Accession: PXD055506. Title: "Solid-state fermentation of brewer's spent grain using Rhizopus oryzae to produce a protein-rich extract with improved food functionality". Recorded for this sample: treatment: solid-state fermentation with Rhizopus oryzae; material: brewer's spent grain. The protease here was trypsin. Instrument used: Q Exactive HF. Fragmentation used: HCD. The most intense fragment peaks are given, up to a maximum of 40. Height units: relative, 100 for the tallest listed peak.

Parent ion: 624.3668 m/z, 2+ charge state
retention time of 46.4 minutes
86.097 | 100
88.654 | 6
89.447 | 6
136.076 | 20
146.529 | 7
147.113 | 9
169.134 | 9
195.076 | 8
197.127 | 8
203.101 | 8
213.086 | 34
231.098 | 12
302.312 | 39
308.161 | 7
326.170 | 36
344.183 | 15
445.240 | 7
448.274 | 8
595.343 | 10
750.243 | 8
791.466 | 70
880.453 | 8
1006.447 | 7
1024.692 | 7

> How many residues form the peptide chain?
The peptide is 11 residues long.

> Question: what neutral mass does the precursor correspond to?
Applying (m/z − 1.00728) × 2 yields 1246.719 Da.

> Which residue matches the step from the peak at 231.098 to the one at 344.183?
The difference is 113.085, which corresponds to leucine or isoleucine (L/I), residue mass 113.084.

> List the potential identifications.
ETLIPVFTSLK
Probability correct: 99%
Runners-up: -

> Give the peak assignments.
147.113 [y1], 448.274 [y4], 595.343 [y5], 791.466 [y7], 231.098 [b2], 344.183 [b3], 213.086 [b2-H2O], 326.170 [b3-H2O], 203.101 [a2], 169.134 [internal-PV-CO], 197.127 [internal-PV], 86.097 [imm. L/I]